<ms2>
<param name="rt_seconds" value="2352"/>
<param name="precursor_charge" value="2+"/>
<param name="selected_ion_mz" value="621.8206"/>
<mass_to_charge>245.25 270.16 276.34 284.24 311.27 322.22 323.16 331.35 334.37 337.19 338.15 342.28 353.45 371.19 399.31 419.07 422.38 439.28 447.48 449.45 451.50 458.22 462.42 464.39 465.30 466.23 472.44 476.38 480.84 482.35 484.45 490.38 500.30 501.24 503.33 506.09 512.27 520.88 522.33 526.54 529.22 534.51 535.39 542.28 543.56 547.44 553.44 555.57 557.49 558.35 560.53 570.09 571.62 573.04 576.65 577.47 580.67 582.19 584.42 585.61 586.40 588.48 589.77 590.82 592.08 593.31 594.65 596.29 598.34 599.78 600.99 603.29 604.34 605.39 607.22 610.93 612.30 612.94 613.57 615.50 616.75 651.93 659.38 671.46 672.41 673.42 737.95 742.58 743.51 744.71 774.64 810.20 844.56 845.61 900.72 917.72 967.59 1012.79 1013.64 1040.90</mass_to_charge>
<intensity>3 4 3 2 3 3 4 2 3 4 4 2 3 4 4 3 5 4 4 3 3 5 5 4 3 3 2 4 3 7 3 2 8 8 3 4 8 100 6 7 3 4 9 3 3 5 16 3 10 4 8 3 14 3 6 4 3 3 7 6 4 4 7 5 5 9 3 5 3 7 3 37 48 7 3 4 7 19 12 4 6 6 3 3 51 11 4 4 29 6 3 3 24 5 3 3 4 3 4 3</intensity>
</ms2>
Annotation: y2 276.34 | b4 399.31 | y4 476.38 | b5-H2O 482.35 | b5 500.30 | y10++ 520.88 | b6-H2O 553.44 | y5-H2O 557.49 | precursor-H2O++ 612.94 | y6 672.41 | y6 13C 673.42 | y7 743.51 | y7 13C 744.71 | y8 844.56 | y8 13C 845.61 | b10 967.59
Proposed sequence: DSPVTAPVEATR (99%)
PTMs: none
Formula: C52H87N15O20
Theoretical neutral mass: 1241.6252 Da
Precursor error: +1.2 ppm
Intensity explained: 41%
Bond coverage: 6 of 11
Taxon: Drosophila melanogaster
Neutral mass: 1241.627 Da

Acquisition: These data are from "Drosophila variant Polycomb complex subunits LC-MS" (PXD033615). This sample is of Drosophila melanogaster origin. Recorded for this sample: material: embryo nuclear extract; time: 12 to 24 h embryos; treatment: bait Ez and Jarid2 (split-tag); genotype: split-tag transgenic line; method: split-tag affinity purification. The enzyme used for digestion was trypsin. The technique used to fragment the peptides was CID. Fragment masses are of low resolution, good to about 0.5 m/z.